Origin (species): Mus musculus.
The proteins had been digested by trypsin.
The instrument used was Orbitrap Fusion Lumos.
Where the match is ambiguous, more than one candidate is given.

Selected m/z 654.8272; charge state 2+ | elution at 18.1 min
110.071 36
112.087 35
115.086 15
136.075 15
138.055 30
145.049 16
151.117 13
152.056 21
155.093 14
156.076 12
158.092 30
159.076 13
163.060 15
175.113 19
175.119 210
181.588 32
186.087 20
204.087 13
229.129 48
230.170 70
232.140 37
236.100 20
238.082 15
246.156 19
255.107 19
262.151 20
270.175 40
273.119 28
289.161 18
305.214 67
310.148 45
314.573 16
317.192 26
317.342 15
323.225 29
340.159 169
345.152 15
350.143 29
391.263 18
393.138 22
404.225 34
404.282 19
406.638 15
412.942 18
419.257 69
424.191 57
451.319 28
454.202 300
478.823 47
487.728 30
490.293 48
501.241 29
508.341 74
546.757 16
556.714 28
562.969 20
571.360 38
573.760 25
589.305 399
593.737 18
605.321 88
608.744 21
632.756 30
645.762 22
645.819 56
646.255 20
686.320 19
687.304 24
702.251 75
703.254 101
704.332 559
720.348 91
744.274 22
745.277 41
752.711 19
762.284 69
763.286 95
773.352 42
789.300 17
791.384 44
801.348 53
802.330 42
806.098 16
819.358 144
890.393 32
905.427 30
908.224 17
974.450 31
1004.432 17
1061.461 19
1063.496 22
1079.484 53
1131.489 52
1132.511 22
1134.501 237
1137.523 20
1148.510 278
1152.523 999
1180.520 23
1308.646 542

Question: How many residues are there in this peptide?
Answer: Number of residues: 10.

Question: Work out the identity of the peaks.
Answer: {"y1 +R": 175.119, "y2 +A": 246.156, "y3 +A": 317.192, "y4 +S": 404.225, "y6 +AN": 589.305, "y7 +D": 704.332, "y8 +N[Deamidated]": 819.358, "y9 +A": 890.393, "b1 +[TMTpro]-N": 419.257, "b2 +A": 490.293, "b3 +N[Deamidated]": 605.321, "b4 +D": 720.348, "b5 +A": 791.384, "b6 +N": 905.427, "b8 +SA": 1063.496, "y1-NH3": 158.092, "y2-NH3": 229.129, "y5-NH3": 501.241, "y7-H2O": 686.320, "y7-NH3": 687.304, "y8-H2O": 801.348, "y8-NH3": 802.330, "b7-H2O": 974.450, "a1": 391.263, "prec-H2O++": 645.819, "prec": 1308.646, "internal ANS-H2O": 255.107, "internal ANS": 273.119, "immonium R-NH3": 112.087, "whole tag": 305.214}

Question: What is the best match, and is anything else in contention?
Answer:
1. [TMTpro]-NAN[Deamidated]DANSAAR 0.99

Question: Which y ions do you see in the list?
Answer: y1, y2, y3, y4, y6, y7, y8 and y9.

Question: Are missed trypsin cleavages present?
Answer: No, none.